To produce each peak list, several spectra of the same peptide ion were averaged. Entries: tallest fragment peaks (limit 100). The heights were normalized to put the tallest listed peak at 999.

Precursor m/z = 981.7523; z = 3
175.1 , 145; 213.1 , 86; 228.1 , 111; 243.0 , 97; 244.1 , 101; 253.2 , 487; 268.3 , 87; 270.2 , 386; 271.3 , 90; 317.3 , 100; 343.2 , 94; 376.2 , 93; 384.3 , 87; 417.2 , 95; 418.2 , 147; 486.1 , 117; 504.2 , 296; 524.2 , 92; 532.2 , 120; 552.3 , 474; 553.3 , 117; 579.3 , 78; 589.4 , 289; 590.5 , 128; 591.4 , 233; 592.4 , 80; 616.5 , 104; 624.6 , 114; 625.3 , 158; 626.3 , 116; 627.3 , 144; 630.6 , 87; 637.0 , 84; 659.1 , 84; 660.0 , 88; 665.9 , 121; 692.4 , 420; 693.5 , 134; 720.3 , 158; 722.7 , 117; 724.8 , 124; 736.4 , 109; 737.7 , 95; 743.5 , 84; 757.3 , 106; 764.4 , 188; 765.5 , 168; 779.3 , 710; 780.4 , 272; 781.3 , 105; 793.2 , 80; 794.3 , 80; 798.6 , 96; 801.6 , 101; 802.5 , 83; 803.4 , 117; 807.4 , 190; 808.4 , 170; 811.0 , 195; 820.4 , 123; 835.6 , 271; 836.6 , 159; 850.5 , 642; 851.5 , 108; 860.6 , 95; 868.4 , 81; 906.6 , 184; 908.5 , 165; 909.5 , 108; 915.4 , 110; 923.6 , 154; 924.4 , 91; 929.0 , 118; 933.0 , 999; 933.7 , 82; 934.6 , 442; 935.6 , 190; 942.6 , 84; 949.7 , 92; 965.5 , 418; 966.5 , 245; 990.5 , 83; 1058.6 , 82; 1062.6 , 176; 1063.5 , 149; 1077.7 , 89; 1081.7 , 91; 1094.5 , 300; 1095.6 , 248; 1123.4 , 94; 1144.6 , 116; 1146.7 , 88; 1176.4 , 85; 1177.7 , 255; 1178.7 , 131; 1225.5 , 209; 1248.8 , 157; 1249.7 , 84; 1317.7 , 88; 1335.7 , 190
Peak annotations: b2 (270.2); y4 (417.2); y5 (504.2); b5 (552.3); b5 isotope (553.3); b11^2+ (589.4); y6 (591.4); y6 isotope (592.4); y7 (692.4); y7 isotope (693.5); a7 (736.4); b7 (764.4); y8 (779.3); y8 isotope (780.4); b15-H2O^2+ (793.2); b16-H3PO4^2+ (811.0); b8 (835.6); b8 isotope (836.6); y9 (850.5); y9 isotope (851.5); a9 (906.6); b9 (934.6); b9 isotope (935.6); y10 (965.5); y10 isotope (966.5); b10 (1062.6); b10 isotope (1063.5); b21-H3PO4^2+ (1077.7); y11 (1094.5); y11 isotope (1095.6); b11 (1177.7); b11 isotope (1178.7); y12 (1225.5); b12 (1248.8); b12 isotope (1249.7); b13-H2O (1317.7); b13 (1335.7)
Rank 1: LRPGQPDAVQDASTS[+79.9663]DMEDASTSSGGQR 65% or LRPGQPDAVQDAST[+79.9663]SDMEDASTSSGGQR 20% or LRPGQPDAVQDAS[+79.9663]TSDMEDASTSSGGQR 10%
The peaks do not settle the modification site.

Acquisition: Sample origin: Zea mays. Dissociation method: HCD. Fragments were measured at unit resolution, so match them within 0.5 m/z.